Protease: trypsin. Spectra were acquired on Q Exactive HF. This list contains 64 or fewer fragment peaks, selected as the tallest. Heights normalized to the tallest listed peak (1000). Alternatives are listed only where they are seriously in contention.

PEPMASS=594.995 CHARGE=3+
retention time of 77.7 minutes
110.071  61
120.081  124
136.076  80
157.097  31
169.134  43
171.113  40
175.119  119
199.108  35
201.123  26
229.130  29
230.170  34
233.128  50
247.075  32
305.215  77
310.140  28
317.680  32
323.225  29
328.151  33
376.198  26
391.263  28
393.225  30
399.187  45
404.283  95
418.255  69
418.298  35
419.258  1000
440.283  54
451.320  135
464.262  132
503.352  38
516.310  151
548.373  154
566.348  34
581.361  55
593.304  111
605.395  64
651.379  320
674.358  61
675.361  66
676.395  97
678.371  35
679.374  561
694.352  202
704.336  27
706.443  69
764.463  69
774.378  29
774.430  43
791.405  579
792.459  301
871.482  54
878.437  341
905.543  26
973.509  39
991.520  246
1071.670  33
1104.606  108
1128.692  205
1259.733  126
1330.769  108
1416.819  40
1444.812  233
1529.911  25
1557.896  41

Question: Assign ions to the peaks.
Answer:
y1 175.119
y3 393.225
y4 464.262
y5 593.304
y6 694.352
y7 791.405
y8 878.437
y9 991.520
y10 1104.606
b1 419.258
b2 516.310
b3 679.374
b4 792.459
b5 905.543
y2-NH3 229.130
y3-NH3 376.198
y7-NH3 774.378
y9-H2O 973.509
a1 391.263
a3 651.379
a4 764.463
int(PT-CO) 171.113
int(PT) 199.108
int(LS) 201.123
int(PTE-H2O) 310.140
int(PTE) 328.151
int(PTEA) 399.187
imm F 120.081
imm Y 136.076
intact tag 305.215

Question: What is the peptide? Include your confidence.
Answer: [TMTpro]-NPYLLSPTEAFAR
ID confidence: very high, 99%
Other possibilities: none close

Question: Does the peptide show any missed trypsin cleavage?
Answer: No missed cleavages.